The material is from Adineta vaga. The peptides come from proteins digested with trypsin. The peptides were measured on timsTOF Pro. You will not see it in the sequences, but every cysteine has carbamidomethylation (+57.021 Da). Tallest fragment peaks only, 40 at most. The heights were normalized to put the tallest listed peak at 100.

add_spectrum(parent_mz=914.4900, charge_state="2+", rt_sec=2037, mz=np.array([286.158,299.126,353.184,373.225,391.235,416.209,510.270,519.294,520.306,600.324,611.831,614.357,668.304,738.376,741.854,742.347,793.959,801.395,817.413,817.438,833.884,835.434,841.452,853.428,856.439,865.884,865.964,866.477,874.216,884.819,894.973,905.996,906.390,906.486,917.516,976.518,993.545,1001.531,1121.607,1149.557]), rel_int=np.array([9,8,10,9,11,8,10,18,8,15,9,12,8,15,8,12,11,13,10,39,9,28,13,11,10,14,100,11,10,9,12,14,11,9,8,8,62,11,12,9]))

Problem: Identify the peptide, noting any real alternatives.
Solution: PPPVQSTQPPGQQLPTR
Posterior probability: 99%

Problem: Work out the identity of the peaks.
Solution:
614.357,y5
993.545,y9
1121.607,y10
611.831,y11(2+)
817.438,y15(2+)
865.964,y16(2+)
391.235,b4
519.294,b5
835.434,b8
976.518,y9-NH3
817.413,b8-H2O

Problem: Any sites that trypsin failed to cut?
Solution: The peptide contains none.

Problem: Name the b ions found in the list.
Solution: b4, b5 and b8.

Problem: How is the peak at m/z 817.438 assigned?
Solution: It is y15(2+) at m/z 817.438: the last 15 residues (PVQSTQPPGQQLPTR), charge 2+.

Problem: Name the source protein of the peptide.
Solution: Uncharacterized protein (EDS130_LOCUS7582, A0A813WWC6, Adineta ricciae), residues 2 to 18 (not unique: other genes encoding it, 2).